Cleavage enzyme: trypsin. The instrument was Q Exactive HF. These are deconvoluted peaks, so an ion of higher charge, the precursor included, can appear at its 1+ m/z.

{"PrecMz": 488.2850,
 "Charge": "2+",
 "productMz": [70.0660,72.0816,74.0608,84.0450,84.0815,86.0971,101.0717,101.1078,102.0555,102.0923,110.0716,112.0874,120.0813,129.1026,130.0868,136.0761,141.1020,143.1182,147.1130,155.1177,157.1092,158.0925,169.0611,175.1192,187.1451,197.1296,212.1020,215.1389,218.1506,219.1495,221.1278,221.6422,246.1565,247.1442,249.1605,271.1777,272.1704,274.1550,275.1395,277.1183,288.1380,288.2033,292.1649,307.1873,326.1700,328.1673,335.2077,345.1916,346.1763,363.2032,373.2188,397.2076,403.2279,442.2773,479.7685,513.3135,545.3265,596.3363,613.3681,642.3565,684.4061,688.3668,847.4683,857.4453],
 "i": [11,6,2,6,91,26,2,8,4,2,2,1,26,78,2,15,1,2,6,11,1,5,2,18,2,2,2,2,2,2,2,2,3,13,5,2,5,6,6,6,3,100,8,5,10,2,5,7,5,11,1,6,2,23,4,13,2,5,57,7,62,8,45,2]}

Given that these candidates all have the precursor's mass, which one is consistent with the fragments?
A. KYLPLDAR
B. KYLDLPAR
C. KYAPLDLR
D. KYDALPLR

C; KYAPLDLR. The counts of b and y ions that match are 5 for A, 5 for B, 10 for C and 6 for D.

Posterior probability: 0.99
Matched peaks:
ion	m/z
immonium P	70.0660
immonium K-NH3	84.0815
immonium L/I	86.0971
a1	101.1078
immonium R-NH3	112.0874
immonium Y	136.0761
y1-H2O	157.1092
y1-NH3	158.0925
y1	175.1192
y2-NH3	271.1777
b2-H2O	274.1550
b2-NH3	275.1395
y2	288.2033
b2	292.1649
y5++	307.1873
int PLD	326.1700
a3	335.2077
b3-H2O	345.1916
b3-NH3	346.1763
b3	363.2032
int APLD	397.2076
y3	403.2279
parent-NH3++	479.7685
y5-NH3	596.3363
y5	613.3681
y6	684.4061
b6	688.3668
y7	847.4683